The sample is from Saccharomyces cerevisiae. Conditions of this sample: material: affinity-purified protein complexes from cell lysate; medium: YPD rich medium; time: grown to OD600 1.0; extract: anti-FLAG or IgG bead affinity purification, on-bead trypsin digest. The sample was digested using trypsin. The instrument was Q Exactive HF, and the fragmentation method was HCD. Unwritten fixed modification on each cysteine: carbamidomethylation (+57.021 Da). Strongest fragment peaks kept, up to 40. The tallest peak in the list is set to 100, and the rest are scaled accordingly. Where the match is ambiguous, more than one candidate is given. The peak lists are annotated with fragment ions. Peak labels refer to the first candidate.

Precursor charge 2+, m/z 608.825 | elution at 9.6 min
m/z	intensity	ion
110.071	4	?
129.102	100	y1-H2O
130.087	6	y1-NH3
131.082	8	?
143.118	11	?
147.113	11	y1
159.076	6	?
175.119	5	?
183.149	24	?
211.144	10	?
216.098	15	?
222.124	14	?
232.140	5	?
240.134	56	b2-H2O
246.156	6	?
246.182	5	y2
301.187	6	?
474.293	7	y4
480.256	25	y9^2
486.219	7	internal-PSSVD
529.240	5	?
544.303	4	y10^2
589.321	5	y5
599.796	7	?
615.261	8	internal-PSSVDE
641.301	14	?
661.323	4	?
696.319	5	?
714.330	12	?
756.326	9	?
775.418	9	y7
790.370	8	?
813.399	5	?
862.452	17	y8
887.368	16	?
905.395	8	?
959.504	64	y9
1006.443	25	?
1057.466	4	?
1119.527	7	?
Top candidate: EKPSSVDEVVK (confident)
PTMs: none
Molecular formula: C52H89N13O20
Calculated monoisotopic mass: 1215.6347 Da
Share of listed intensity explained: 57%
Backbone bonds with an ion: 8 of 10
From protein: Nuclear polyadenylated RNA-binding protein 4 (HRP1, Q99383)
Position in protein: 208-218
Protein's organism: Saccharomyces cerevisiae
Precursor neutral mass: 1215.635 Da
Cleavage: one end was not made by the enzyme